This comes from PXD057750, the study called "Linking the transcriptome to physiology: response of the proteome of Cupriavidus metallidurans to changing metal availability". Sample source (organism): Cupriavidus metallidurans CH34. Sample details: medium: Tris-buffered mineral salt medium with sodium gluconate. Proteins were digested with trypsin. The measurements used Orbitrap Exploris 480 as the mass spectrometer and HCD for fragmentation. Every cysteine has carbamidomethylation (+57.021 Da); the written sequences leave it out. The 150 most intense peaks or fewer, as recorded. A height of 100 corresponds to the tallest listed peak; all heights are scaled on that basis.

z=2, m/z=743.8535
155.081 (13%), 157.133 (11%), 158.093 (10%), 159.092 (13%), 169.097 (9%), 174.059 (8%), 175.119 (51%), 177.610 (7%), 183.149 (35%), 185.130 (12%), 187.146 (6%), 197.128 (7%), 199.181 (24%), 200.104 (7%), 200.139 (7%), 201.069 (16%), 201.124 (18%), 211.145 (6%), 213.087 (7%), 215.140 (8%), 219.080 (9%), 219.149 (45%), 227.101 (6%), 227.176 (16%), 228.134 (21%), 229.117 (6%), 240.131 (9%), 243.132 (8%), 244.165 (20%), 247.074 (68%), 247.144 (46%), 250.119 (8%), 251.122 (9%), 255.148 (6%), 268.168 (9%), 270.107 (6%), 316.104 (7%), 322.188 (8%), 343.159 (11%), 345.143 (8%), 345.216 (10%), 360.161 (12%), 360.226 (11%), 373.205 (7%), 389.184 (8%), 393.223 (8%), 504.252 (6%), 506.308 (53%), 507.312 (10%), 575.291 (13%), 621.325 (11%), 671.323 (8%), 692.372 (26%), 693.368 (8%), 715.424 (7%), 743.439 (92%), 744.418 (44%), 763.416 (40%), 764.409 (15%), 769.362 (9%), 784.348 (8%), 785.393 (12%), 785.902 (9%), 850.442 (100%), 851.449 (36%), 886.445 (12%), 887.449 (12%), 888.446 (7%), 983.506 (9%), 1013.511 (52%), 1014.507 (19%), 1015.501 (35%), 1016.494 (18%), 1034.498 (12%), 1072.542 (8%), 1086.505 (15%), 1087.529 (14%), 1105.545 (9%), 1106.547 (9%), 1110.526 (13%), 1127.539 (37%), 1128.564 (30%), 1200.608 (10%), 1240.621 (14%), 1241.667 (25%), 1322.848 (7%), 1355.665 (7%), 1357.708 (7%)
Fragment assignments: 157.133 internal-IA-28 | 158.093 y1-17 | 175.119 y1 | 185.130 internal-IA | 200.139 internal-LN-28 | 201.124 internal-DL-28 | 219.080 a2 | 228.134 internal-LN | 229.117 internal-DL | 247.074 b2 | 322.188 y2 | 343.159 internal-DLN | 345.143 internal-SAAD | 360.161 b3 | 373.205 y7-18(2+) | 393.223 y3 | 506.308 y4 | 507.312 y4 13C | 621.325 y5 | 692.372 y6 | 693.368 y6 13C | 763.416 y7 | 850.442 y8 | 851.449 y8 13C | 1013.511 y9 | 1014.507 y9 13C | 1110.526 y10-17 | 1127.539 y10 | 1240.621 y11 | 1355.665 y12
Ranking: {"MDLNYSAADIAFR": "99%"}
Theoretical neutral mass: 1485.6922 Da
Mass error: +0.2 ppm
Cleavages seen: 12 of 12
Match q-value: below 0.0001
From protein: Acyl-CoA dehydrogenase (Rmet_0944, Q1LPU6)
Precursor neutral mass: 1485.692 Da